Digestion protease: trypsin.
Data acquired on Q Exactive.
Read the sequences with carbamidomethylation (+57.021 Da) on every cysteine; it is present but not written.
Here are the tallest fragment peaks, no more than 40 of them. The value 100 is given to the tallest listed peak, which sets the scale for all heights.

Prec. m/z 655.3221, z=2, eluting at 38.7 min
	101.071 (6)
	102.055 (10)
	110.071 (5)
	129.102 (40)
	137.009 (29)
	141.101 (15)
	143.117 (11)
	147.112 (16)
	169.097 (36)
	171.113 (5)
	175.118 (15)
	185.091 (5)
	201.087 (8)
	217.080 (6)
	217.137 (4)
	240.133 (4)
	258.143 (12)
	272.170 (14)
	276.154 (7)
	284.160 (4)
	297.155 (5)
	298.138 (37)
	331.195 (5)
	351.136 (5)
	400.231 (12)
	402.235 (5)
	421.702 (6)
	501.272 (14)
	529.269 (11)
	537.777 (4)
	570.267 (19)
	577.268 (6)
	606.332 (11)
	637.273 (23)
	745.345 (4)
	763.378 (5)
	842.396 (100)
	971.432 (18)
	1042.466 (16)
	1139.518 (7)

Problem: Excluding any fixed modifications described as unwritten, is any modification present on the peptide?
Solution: Yes, it bears deamidation on Q5.

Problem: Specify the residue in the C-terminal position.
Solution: Residue: arginine (R).

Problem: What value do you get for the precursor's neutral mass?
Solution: A neutral mass of 1308.630 Da follows from (m/z − 1.00728) × 2.

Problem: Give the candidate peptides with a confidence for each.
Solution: VAPAQ(+0.98)PSEEGPAR [confident, 99%]

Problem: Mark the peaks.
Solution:
842.396,y8
298.138,internal PAQ(+0.98)
570.267,y11++
971.432,y9
1042.466,y10
175.118,y1
400.231,y4
143.117,a2
529.269,y5
102.055,E immonium
1139.518,y11
421.702,y8++
171.113,b2
240.133,internal APA
745.345,y7

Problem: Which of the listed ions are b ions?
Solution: b2.

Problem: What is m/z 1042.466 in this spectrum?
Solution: m/z 1042.466, ion y10, the last 10 residues (AQPSEEGPAR), charge 1+.

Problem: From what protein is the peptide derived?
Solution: Eukaryotic translation initiation factor 4B (EIF4B, I0FPS4, Macaca mulatta), residues 513 to 525 (not unique: other genes encoding it, 1).